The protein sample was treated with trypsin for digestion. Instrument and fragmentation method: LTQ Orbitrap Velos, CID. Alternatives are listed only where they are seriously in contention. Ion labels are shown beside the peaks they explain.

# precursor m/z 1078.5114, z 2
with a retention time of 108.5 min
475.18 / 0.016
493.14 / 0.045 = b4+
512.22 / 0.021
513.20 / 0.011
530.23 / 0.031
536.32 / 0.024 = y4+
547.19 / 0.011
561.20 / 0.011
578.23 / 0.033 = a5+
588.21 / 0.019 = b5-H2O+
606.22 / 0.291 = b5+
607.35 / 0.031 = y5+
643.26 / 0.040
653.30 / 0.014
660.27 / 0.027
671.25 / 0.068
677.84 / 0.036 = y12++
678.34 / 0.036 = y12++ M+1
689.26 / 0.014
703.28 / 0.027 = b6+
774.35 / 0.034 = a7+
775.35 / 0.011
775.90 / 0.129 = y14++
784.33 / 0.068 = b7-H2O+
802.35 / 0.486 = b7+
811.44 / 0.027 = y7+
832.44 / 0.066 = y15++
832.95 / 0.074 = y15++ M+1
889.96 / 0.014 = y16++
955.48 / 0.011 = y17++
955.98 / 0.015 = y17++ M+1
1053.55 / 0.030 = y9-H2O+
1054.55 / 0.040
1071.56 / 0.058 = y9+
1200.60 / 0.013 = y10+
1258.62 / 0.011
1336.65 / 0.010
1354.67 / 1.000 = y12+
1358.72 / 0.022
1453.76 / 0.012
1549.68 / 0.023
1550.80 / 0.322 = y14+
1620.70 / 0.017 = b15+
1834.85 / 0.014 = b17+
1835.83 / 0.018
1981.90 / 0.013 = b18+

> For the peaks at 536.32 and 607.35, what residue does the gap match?
The difference is 71.03, which corresponds to alanine (A), residue mass 71.04.

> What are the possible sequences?
DMMDLPVPGQ[Deamidated]PYGFATLFR 99%